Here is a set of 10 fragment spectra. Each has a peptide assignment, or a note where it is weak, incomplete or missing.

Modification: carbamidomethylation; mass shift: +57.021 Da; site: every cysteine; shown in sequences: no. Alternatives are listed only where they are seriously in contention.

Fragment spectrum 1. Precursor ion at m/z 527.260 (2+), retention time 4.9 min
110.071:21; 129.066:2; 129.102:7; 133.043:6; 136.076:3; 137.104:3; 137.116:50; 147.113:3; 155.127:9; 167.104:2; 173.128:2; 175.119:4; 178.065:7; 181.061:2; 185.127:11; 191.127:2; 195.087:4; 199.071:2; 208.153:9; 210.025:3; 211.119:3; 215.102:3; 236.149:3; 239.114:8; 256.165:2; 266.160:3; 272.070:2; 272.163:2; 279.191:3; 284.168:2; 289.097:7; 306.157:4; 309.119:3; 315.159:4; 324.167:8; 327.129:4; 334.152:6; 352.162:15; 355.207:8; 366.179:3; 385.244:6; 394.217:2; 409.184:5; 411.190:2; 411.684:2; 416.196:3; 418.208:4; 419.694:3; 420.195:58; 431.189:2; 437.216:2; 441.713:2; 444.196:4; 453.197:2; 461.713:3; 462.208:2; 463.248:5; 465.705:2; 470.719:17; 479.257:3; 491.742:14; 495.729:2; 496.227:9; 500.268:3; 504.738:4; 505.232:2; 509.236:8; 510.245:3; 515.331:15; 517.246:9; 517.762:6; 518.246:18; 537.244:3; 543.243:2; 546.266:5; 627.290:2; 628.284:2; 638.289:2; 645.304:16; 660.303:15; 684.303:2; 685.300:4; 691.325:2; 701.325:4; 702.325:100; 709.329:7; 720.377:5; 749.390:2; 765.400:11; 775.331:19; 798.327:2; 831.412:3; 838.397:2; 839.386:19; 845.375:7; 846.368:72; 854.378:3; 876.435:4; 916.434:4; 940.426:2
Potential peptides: {"AK[Label:13C(6)15N(2)]ADCDISR[Label:13C(6)15N(4)]": "99%"}
Chemical formula: C28[13C]12H70N8[15N]6O16S
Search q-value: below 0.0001
Species: Homo sapiens
Precursor neutral mass: 1052.505 Da
Explained peaks: immonium C(cam) 133.043; y1+ 185.127; b2-NH3+ 191.127; b2+ 208.153; y2+ 272.163; b3+ 279.191; y3+ 385.244; b4+ 394.217; y8++ 491.742; y4+ 500.268; y5+ 660.303; y6+ 775.331; y7+ 846.368

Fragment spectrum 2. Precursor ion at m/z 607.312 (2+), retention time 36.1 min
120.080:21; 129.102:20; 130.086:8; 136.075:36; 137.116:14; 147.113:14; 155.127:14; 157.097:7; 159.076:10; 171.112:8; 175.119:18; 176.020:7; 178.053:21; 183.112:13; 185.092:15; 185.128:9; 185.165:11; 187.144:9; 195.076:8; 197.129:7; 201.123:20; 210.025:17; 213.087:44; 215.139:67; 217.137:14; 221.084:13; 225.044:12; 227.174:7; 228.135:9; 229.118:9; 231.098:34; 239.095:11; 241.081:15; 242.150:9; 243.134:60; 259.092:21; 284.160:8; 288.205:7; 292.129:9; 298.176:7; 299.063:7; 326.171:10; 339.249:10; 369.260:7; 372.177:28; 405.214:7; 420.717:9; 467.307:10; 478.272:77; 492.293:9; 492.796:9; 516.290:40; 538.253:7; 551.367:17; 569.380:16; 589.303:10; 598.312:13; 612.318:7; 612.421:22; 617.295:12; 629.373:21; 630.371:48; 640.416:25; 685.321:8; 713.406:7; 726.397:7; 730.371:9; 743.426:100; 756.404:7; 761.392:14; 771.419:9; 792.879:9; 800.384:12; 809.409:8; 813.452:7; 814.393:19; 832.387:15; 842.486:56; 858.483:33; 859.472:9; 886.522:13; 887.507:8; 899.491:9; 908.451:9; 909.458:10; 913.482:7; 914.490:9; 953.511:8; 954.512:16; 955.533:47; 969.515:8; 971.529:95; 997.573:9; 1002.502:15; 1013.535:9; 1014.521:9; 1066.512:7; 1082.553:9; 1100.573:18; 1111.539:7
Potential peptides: {"EEPDIYQIAK[Label:13C(6)15N(2)]": "99%"}
Chemical formula: C48[13C]6H84N10[15N]2O19
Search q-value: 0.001
Species: Homo sapiens
Precursor neutral mass: 1212.609 Da
Explained peaks: immonium Y 136.075; y1-H2O+ 137.116; y1+ 155.127; a2+ 231.098; b2-H2O+ 241.081; b2+ 259.092; int PDI 326.171; y3+ 339.249; int IYQ 405.214; y4+ 467.307; y8++ 478.272; precursor-H2O++ 598.312; int PDIYQ 617.295; y5+ 630.371; y7+ 858.483; y8+ 955.533

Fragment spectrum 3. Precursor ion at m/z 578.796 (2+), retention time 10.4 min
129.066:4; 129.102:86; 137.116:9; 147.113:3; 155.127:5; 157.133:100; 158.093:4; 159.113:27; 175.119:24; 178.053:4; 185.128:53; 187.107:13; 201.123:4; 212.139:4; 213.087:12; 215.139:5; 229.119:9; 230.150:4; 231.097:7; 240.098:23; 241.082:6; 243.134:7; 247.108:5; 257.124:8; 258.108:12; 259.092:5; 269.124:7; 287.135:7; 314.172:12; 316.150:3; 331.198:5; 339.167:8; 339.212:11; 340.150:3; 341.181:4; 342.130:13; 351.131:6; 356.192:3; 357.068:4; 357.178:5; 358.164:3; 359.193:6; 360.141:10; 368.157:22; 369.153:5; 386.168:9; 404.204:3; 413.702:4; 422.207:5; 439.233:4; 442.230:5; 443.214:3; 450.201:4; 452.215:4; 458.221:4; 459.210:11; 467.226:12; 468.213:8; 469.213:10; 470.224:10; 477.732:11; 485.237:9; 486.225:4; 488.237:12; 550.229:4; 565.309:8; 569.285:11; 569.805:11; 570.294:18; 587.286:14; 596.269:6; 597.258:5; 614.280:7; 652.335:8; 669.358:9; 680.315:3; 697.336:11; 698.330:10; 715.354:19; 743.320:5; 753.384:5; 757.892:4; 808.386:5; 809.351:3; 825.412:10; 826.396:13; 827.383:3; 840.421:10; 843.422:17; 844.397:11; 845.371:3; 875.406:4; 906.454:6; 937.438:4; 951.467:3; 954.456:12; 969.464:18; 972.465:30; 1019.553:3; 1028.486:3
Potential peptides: {"ALQEGDLASSR[Label:13C(6)15N(4)]": "99%"}
Chemical formula: C40[13C]6H79N11[15N]4O19
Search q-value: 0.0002
Species: Homo sapiens
Precursor neutral mass: 1155.577 Da
Explained peaks: a2+ 157.133; b2+ 185.128; y3-H2O+ 341.181; int GDLA 357.178; y3+ 359.193; y8-H2O++ 413.702; b4+ 442.230; y9-H2O++ 477.732; b6-H2O+ 596.269; b6-NH3+ 597.258; b6+ 614.280; y7-NH3+ 698.330; y7+ 715.354; y8-H2O+ 826.396; y8-NH3+ 827.383; y8+ 844.397; b10-H2O+ 954.456; b10+ 972.465

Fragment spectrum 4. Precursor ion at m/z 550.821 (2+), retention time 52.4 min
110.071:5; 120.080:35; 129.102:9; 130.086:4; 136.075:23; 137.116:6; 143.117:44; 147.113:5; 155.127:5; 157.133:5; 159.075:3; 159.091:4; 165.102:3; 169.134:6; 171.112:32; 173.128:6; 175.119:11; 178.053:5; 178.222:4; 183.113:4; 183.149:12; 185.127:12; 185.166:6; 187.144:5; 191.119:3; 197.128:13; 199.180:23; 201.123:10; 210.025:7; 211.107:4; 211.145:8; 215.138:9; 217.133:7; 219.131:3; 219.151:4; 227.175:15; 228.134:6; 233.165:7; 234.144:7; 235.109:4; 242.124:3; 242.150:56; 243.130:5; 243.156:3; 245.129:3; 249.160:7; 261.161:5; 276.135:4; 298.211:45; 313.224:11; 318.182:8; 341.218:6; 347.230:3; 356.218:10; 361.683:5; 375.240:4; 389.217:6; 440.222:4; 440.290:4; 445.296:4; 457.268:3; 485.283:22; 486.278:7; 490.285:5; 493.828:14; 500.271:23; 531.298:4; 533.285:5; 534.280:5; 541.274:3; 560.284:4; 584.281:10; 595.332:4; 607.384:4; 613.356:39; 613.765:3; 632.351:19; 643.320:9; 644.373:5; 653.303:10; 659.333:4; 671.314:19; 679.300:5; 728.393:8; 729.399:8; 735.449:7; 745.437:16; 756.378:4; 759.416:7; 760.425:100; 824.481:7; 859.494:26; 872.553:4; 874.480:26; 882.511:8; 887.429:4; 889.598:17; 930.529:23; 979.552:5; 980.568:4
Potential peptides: {"GLAVFISDIR[Label:13C(6)15N(4)]": "99%"}
Chemical formula: C44[13C]6H83N9[15N]4O14
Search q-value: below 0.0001
Precursor neutral mass: 1099.627 Da
Explained peaks: immonium F 120.080; a2+ 143.117; b2+ 171.112; int IS-CO 173.128; int IS-H2O 183.113; y1+ 185.127; int IS 201.123; int FI-CO 233.165; b3+ 242.150; b3+ M+1 243.156; int FI 261.161; y2+ 298.211; a4+ 313.224; int AVF 318.182; b4+ 341.218; y4+ 500.271; y5+ 613.356; y6+ 760.425; y7+ 859.494; y8+ 930.529

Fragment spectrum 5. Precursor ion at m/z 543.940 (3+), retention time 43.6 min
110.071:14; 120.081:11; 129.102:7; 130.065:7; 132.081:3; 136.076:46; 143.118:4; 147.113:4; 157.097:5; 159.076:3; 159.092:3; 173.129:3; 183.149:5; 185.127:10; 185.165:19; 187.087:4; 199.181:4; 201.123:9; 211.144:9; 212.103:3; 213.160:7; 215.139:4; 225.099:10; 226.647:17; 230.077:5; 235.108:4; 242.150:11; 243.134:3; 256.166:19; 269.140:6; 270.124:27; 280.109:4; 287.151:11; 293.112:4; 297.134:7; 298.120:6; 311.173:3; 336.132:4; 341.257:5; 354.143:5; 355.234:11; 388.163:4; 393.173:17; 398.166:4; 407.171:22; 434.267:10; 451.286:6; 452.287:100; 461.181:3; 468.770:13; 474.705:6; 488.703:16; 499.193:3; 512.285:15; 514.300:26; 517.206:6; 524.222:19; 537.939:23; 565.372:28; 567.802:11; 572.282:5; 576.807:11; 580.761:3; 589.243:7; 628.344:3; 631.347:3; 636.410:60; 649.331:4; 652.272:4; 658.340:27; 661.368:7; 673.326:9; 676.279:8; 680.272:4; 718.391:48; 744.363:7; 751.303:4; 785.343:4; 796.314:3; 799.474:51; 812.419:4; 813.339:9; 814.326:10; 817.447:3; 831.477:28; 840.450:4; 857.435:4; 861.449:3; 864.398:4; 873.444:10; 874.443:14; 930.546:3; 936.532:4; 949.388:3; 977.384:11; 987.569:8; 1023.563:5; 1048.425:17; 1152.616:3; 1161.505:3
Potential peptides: {"QWYESHYALPLGR[Label:13C(6)15N(4)]": "99%"}
Chemical formula: C70[13C]6H106N16[15N]4O20
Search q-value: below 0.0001
Species: Homo sapiens
Precursor neutral mass: 1628.798 Da
Explained peaks: immonium H 110.071; immonium Y 136.076; immonium W 159.092; int LP-CO 183.149; y1+ 185.127; int LP 211.144; int SH 225.099; y4++ 226.647; int YA 235.108; y2+ 242.150; a2+ 287.151; int YE 293.112; b2-H2O+ 297.134; b2-NH3+ 298.120; int ESH-H2O 336.132; int ESH 354.143; y3+ 355.234; int SHY 388.163; b6-H2O++ 407.171; y4+ 452.287; b3-NH3+ 461.181; y8++ 468.770; b7-H2O++ 488.703; y9++ 512.285; int YESH 517.206; b8-H2O++ 524.222; precursor-H2O+++ 537.939; y5+ 565.372; y10-H2O++ 567.802; y10++ 576.807; b9-H2O++ 580.761; b4-H2O+ 589.243; y6+ 636.410; y11-H2O++ 649.331; y11++ 658.340; b5-H2O+ 676.279; y7+ 799.474; b6-H2O+ 813.339; b6-NH3+ 814.326; y8+ 936.532; b7-NH3+ 977.384; y9+ 1023.563; b8-NH3+ 1048.425; y10+ 1152.616; b9-NH3+ 1161.505

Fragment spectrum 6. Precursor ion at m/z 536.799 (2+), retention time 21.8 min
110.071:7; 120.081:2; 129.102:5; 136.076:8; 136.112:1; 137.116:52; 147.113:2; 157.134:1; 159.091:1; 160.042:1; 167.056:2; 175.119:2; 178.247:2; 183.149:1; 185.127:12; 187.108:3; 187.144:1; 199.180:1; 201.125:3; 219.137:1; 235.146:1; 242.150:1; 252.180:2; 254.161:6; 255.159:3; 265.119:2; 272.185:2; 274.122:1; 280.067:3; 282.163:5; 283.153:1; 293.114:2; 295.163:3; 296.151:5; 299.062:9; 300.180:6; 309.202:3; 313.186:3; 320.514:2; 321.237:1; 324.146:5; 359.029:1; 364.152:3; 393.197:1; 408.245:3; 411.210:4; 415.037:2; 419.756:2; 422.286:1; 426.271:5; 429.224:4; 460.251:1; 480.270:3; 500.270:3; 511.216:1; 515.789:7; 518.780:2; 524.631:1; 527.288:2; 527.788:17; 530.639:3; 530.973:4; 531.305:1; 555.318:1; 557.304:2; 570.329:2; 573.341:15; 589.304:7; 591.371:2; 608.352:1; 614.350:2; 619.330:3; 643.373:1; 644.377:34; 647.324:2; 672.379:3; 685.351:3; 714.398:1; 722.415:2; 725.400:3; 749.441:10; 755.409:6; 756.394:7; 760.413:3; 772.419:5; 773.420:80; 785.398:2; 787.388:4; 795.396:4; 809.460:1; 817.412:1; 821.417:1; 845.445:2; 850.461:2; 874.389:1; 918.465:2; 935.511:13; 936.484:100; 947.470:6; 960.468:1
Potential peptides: {"K[Label:13C(6)15N(2)]YEAFLQR[Label:13C(6)15N(4)]": "99%"}
Chemical formula: C37[13C]12H75N7[15N]6O13
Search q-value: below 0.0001
Species: Homo sapiens
Precursor neutral mass: 1071.583 Da
Explained peaks: immonium F 120.081; immonium Y 136.076; y1+ 185.127; int LQ 242.150; int YE-CO 265.119; a2+ 272.185; b2-NH3+ 283.153; int YE 293.114; b2+ 300.180; y2+ 313.186; int YEA 364.152; b3-H2O+ 411.210; y3+ 426.271; b3+ 429.224; int YEAF 511.216; y4+ 573.341; a5+ 619.330; y5+ 644.377; b5+ 647.324; y6-H2O+ 755.409; y6-NH3+ 756.394; b6+ 760.413; y6+ 773.420; y7-H2O+ 918.465; y7+ 936.484

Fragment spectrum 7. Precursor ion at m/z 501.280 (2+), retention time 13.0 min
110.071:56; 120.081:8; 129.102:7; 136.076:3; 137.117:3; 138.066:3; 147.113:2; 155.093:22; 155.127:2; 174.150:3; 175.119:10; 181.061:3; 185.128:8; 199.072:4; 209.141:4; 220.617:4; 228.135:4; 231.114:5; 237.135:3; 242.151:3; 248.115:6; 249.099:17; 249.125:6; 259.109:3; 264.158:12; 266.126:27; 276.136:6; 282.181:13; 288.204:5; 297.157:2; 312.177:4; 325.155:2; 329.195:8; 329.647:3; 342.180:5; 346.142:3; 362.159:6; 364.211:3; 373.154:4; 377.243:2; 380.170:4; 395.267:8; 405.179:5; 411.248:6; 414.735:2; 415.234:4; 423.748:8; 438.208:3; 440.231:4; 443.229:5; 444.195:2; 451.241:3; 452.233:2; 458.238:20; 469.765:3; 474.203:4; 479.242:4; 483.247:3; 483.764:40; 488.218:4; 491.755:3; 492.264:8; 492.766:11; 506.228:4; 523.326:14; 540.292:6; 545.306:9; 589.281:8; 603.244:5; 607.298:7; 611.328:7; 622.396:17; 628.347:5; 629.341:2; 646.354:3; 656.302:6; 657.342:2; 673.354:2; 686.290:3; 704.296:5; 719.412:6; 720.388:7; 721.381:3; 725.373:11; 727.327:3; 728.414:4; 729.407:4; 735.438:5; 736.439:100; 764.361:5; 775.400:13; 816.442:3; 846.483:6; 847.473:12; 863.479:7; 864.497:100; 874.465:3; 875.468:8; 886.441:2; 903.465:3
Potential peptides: {"HQNVQLPR[Label:13C(6)15N(4)]": "99%"}
Chemical formula: C36[13C]6H70N12[15N]4O12
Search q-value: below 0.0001
Species: Homo sapiens
Precursor neutral mass: 1000.545 Da
Explained peaks: immonium H 110.071; y1+ 185.128; int VQ 228.135; int QL 242.151; b2-H2O+ 248.115; b2-NH3+ 249.099; b2+ 266.126; y2+ 282.181; int QNV 342.180; b3-H2O+ 362.159; b3+ 380.170; y3+ 395.267; a4+ 451.241; b4+ 479.242; precursor-NH3++ 492.766; y4+ 523.326; b5+ 607.298; y5+ 622.396; y6-NH3+ 719.412; b6+ 720.388; y6+ 736.439; y7-NH3+ 847.473; y7+ 864.497

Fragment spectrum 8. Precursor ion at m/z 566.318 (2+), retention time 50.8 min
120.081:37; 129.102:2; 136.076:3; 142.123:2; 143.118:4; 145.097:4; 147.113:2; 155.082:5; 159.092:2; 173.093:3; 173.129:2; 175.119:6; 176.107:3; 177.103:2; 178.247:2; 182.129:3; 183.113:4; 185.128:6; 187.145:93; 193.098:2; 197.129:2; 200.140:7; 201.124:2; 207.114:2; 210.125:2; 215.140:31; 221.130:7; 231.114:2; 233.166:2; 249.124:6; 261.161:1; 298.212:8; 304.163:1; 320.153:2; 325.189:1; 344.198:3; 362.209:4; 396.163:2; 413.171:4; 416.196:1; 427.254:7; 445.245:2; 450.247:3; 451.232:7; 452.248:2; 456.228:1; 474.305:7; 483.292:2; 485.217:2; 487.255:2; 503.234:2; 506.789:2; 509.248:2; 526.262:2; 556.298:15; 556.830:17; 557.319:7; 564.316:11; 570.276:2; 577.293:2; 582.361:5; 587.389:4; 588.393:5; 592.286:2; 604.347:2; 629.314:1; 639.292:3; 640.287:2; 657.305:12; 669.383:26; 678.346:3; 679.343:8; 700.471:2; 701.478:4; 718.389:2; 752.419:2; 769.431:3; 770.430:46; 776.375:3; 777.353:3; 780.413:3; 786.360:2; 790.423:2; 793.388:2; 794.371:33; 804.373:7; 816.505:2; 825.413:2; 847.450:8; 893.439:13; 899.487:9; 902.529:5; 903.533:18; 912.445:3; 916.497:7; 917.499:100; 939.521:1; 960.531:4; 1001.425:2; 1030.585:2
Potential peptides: {"TLFTLEELR[Label:13C(6)15N(4)]": "99%"}
Chemical formula: C45[13C]6H84N8[15N]4O16
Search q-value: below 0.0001
Species: Homo sapiens
Precursor neutral mass: 1130.621 Da
Explained peaks: immonium F 120.081; y1+ 185.128; a2+ 187.145; b2-H2O+ 197.129; b2+ 215.140; int FT-CO 221.130; int FT-H2O 231.114; int LF-CO 233.166; int FT 249.124; int LF 261.161; y2+ 298.212; b3-H2O+ 344.198; b3+ 362.209; y3+ 427.254; b4-H2O+ 445.245; y7-H2O++ 450.247; y8-H2O++ 506.789; y4+ 556.298; precursor-H2O++ 557.319; y5+ 669.383; y6-H2O+ 752.419; y6+ 770.430; y7-H2O+ 899.487; y7+ 917.499; y8+ 1030.585

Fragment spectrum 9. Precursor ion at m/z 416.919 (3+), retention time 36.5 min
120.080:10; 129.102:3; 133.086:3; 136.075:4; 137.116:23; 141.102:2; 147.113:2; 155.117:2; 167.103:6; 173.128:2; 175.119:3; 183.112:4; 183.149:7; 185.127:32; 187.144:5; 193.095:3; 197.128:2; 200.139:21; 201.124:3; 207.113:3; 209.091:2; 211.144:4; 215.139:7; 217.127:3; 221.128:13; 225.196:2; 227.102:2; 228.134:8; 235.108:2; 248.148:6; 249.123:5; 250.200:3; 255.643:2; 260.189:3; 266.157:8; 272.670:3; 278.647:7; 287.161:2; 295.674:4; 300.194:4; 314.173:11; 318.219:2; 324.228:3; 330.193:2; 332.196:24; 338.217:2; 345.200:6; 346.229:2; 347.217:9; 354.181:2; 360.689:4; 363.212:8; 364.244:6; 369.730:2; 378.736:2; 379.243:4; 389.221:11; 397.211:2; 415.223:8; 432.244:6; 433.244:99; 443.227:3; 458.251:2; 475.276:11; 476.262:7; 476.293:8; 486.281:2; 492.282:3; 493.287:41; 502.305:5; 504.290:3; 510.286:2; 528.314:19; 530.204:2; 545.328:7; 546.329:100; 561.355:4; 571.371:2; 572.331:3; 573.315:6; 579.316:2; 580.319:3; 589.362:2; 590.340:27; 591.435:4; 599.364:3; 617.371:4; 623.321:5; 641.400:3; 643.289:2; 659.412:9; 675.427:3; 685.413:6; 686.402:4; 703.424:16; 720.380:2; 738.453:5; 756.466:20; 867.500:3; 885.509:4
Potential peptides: {"NLK[Label:13C(6)15N(2)]EPLLTFR[Label:13C(6)15N(4)]": "99%"}
Chemical formula: C45[13C]12H95N9[15N]6O15
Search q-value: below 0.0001
Species: Homo sapiens
Precursor neutral mass: 1247.735 Da
Explained peaks: immonium F 120.080; int PL-CO 183.149; y1+ 185.127; int LT-CO 187.144; int LT-H2O 197.128; a2+ 200.139; int EP-H2O 209.091; int PL 211.144; int LT 215.139; y3++ 217.127; int TF-CO 221.128; int EP 227.102; b2+ 228.134; int K[Label:13C(6)15N(2)]E-H2O 248.148; int TF 249.123; int LK[Label:13C(6)15N(2)] 250.200; int K[Label:13C(6)15N(2)]E 266.157; b5-NH3++ 287.161; b5++ 295.674; int PLL 324.228; y2+ 332.196; int K[Label:13C(6)15N(2)]EP-H2O 345.200; b3-NH3+ 347.217; int K[Label:13C(6)15N(2)]EP 363.212; b3+ 364.244; y6-H2O++ 369.730; y6++ 378.736; int LK[Label:13C(6)15N(2)]E 379.243; y3+ 433.244; b4-H2O+ 475.276; b4-NH3+ 476.262; b4+ 493.287; y8-H2O++ 502.305; y4-H2O+ 528.314; y4+ 546.329; b5-H2O+ 572.331; b5-NH3+ 573.315; b5+ 590.340; y5-H2O+ 641.400; y5+ 659.412; a6+ 675.427; b6-H2O+ 685.413; b6-NH3+ 686.402; b6+ 703.424; y6-H2O+ 738.453; y6+ 756.466; y7-H2O+ 867.500; y7+ 885.509

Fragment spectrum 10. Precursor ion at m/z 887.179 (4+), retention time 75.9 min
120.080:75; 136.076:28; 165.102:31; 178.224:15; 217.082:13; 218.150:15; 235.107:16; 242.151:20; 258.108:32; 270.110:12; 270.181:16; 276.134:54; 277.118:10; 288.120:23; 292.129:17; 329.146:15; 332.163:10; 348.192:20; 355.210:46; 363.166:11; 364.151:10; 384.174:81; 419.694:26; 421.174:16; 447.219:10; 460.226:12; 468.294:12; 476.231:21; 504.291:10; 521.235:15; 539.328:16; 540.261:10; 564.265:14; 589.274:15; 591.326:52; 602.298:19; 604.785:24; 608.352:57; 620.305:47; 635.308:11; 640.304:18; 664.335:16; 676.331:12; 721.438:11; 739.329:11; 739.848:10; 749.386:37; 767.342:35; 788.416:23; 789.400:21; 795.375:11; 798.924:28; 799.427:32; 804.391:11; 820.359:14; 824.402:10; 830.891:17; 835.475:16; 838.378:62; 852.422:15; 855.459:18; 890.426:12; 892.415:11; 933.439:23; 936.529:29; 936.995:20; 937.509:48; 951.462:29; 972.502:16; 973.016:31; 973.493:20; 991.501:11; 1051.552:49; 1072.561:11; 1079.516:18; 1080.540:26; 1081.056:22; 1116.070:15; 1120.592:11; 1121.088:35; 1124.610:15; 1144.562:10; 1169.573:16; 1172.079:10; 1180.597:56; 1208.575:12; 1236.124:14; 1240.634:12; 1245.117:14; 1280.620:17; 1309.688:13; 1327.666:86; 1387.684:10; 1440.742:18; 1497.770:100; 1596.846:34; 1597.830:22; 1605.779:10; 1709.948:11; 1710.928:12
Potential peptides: no confident match
Precursor neutral mass: 3544.687 Da

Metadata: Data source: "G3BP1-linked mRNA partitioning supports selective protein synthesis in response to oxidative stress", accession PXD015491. Sample species: Homo sapiens. The study asks how the stress granule nucleator G3BP1 partitions mRNAs and proteins under arsenite-induced oxidative stress in prostate cancer PC-3 cells. For proteomics, APEX proximity labelling compared heavy SILAC cells expressing APEX-G3BP1 with light SILAC cells expressing empty APEX vector, with or without arsenite. Biotinylated proteins were pulled down with streptavidin and the light and heavy samples were mixed per run. Digestion protease: trypsin. Acquisition: HCD on Orbitrap Fusion Lumos.